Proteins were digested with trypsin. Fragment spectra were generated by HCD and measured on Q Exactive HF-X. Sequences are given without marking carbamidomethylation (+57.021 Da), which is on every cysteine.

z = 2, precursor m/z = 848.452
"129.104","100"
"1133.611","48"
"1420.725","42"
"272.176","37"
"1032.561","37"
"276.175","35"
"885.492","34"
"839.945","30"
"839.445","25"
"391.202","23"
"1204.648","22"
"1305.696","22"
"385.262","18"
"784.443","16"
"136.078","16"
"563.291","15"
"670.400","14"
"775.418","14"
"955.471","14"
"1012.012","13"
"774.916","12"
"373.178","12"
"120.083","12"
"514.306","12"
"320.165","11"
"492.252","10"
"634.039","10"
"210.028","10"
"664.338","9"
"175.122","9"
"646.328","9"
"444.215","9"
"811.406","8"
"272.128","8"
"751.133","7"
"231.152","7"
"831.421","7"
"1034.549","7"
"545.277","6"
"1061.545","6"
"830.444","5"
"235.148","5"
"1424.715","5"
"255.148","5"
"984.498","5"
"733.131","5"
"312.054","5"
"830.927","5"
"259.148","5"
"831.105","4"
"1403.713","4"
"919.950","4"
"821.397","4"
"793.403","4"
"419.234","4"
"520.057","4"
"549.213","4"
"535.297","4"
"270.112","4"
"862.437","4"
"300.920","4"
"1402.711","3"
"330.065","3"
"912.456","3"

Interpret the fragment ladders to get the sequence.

At charge 2+, a precursor m/z of 848.452 gives a neutral mass of 1694.889 Da.

Series: y; read from: C-terminus; start: water plus a proton (19.018):
y1 175.122: +156.104 = R
y2 272.176: +97.054 = P
y3 385.262: +113.086 = L/I
y4 514.306: +129.044 = E
y? 670.400: +156.094 = a gap, perhaps R, or G + V
y? 784.443: +114.043 = N
y? 885.492: +101.049 = T
y? 1032.561: +147.069 = F
y? 1133.611: +101.050 = T
y? 1204.648: +71.037 = A
y? 1305.696: +101.048 = T
y? 1420.725: +115.029 = D
From the last y ion up to MH+: 275.17 = a gap, perhaps F + K

b series from the N-terminal end, starting value H+ (1.007):
b2 276.175: +275.168 = a gap, perhaps F + K
b3 391.202: +115.027 = D
b4 492.252: +101.050 = T
b5 563.291: +71.039 = A
b6 664.338: +101.047 = T
b7 811.406: +147.068 = F
b8 912.456: +101.050 = T
b? 1424.715: +512.259 = unidentified residues
From the end of the b ladder to the whole peptide (MH+, less water): 253.17 = a gap, perhaps P + R

These singly charged ions give only part of the sequence: <gap 275.168>DTATFTN<gap 156.094>ELPR. Read L as L or I.

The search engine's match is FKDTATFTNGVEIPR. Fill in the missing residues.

275.168 = FK (calculated 275.163)
156.094 = GV (calculated 156.090)
Calculated mass 1694.863 Da; observed 1694.889 Da.

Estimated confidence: almost certain, 99%
Matched peaks: y1 +R 175.122 | y2 +P 272.176 | y3 +I 385.262 | y4 +E 514.306 | y6 +GV 670.400 | y7 +N 784.443 | y8 +T 885.492 | y9 +F 1032.561 | y10 +T 1133.611 | y11 +A 1204.648 | y12 +T 1305.696 | y13 +D 1420.725 | y14(2+) +K 774.916 | b2 +FK 276.175 | b3 +D 391.202 | b4 +T 492.252 | b5 +A 563.291 | b6 +T 664.338 | b7 +F 811.406 | b8 +T 912.456 | b13 1424.715 | y2-NH3 255.148 | y13-H2O 1402.711 | b2-NH3 259.148 | b5-H2O 545.277 | b6-H2O 646.328 | b7-H2O 793.403 | a5 535.297 | p-H2O(2+) 839.445 | p-NH3(2+) 839.945 | internal ATF 320.165 | F immonium 120.083 | y14(2+) 13C 775.418 | y13-H2O 13C 1403.713